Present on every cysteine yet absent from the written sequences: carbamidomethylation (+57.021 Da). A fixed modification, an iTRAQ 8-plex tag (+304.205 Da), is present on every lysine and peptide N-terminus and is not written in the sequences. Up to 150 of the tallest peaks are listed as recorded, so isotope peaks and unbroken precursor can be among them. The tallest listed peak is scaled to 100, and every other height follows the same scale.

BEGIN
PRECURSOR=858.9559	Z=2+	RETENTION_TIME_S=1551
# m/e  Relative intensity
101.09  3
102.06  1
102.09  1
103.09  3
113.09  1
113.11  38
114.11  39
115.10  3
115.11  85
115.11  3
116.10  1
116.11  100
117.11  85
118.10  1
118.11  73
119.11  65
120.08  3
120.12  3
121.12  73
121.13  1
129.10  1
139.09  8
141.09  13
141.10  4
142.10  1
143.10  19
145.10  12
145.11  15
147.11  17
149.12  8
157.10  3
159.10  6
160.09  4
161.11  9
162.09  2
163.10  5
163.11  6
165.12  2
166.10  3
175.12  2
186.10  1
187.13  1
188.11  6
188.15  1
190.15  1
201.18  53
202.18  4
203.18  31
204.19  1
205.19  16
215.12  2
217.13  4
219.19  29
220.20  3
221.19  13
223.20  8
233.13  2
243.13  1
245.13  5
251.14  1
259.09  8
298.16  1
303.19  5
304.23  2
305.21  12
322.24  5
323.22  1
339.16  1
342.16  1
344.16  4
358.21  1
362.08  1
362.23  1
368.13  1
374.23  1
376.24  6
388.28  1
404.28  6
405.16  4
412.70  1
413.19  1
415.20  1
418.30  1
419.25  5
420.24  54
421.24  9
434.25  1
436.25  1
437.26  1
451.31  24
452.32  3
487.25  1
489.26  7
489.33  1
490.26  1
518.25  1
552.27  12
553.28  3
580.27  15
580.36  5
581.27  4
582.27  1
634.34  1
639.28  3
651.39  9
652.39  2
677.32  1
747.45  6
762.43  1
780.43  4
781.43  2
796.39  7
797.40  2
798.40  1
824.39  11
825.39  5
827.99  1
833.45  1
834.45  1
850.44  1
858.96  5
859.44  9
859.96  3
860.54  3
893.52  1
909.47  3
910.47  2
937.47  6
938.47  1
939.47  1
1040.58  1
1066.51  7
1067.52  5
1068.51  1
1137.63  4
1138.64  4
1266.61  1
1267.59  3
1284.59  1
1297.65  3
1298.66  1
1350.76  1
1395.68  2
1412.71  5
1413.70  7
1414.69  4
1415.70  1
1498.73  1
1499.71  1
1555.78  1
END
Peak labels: 102.06 imm E | 113.11 reporter ion | 114.11 reporter ion | 115.11 reporter ion | 115.11 reporter ion | 116.11 reporter ion | 117.11 reporter ion | 118.10 reporter ion | 118.11 reporter ion | 119.11 reporter ion | 120.12 reporter ion | 121.12 reporter ion | 305.21 cleaved tag | 358.21 PFL internal | 420.24 b1 | 421.24 b1 M+1 | 451.31 y1 | 452.32 y1 M+1 | 487.25 PFLE internal | 552.27 a2 | 553.28 a2 M+1 | 580.27 b2 | 580.36 y2 | 581.27 b2 M+1 | 582.27 b2 M+2 | 651.39 y3 | 652.39 y3 M+1 | 677.32 b3 | 762.43 y4-H2O | 780.43 y4 | 781.43 y4 M+1 | 796.39 a4 | 797.40 a4 M+1 | 798.40 a4 M+2 | 824.39 b4 | 825.39 b4 M+1 | 850.44 precursor-NH3^2 | 893.52 y5 | 909.47 a5 | 910.47 a5 M+1 | 937.47 b5 | 938.47 b5 M+1 | 939.47 b5 M+2 | 1040.58 y6 | 1066.51 b6 | 1067.52 b6 M+1 | 1137.63 y7 | 1138.64 y7 M+1 | 1297.65 y8 | 1298.66 y8 M+1
Rank 1: DCPFLEAEK - 99%
Mods: only the fixed ones; Molecular formula: C62[13C]14H121N17[15N]2O23S; Calculated mass: 1715.9014 Da; Precursor mass error: -2.4 ppm; Explained intensity: 63%; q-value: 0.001; Protein match: magnesium chelatase (chlH, B0JKC5); Protein positions: 695-703; Organism: Microcystis aeruginosa; Precursor neutral mass: 1715.897 Da; Order not fixed by the main ion series: none

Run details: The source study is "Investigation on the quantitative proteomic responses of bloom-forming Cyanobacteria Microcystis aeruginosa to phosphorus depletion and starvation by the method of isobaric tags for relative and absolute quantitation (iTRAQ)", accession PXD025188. The sample derives from Microcystis aeruginosa. Experimental condition: strain: FACHB-905; material: cells; medium: BG-11 with varied phosphorus; time: 7 days; mixed conditions: phosphorus 5.4 mg/L (2 replicates), 0.054 mg/L (3 replicates), 0 mg/L (3 replicates); fraction: SCX fraction 7. Protein cleavage by trypsin. Acquisition: HCD on Q Exactive HF.